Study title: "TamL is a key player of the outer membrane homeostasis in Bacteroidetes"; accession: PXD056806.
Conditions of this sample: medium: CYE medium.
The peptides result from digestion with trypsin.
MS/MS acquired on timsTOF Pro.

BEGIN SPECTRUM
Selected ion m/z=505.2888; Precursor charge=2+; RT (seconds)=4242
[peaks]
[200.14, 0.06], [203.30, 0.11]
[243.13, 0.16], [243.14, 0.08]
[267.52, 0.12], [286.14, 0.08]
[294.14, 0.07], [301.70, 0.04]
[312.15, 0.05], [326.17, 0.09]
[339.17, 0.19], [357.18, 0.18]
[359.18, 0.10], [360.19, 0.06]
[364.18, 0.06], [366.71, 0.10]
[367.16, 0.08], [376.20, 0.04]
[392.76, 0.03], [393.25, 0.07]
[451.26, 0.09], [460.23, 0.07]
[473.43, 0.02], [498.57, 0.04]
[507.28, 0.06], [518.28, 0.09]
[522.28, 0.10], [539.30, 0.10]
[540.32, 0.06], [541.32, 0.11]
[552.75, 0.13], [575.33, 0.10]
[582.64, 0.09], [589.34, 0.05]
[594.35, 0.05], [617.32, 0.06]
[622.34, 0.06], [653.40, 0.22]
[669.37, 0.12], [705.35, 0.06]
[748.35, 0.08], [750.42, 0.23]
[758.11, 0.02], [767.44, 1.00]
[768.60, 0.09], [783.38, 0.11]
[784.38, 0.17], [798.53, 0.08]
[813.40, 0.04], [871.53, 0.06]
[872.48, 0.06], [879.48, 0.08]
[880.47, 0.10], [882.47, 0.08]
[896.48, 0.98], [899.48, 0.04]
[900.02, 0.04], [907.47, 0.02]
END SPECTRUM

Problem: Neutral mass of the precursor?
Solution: Mass (neutral) 1008.563 Da, computed as (m/z − 1.00728) × 2.

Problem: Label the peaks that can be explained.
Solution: 393.25 is y3 +FVK | 540.32 is y4 +F | 653.40 is y5 +L | 767.44 is y6 +N | 896.48 is y7 +E | 243.13 is b2 +LE | 357.18 is b3 +N | 617.32 is b5 +LF | 750.42 is y6-NH3 | 339.17 is b3-H2O

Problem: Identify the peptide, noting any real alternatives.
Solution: LENLFFVK (prob. 99%)

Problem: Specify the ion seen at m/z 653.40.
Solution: Ion y5 is the peak at m/z 653.40: the last 5 residues (LFFVK), charge 1+.

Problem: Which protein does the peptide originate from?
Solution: TonB-dependent receptor, plug (Fjoh_3179, A5FF33), residues 496 to 503.

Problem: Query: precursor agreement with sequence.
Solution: Error -1.4 ppm vs. calculated m/z 505.2895.

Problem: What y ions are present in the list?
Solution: y3, y4, y5, y6 and y7.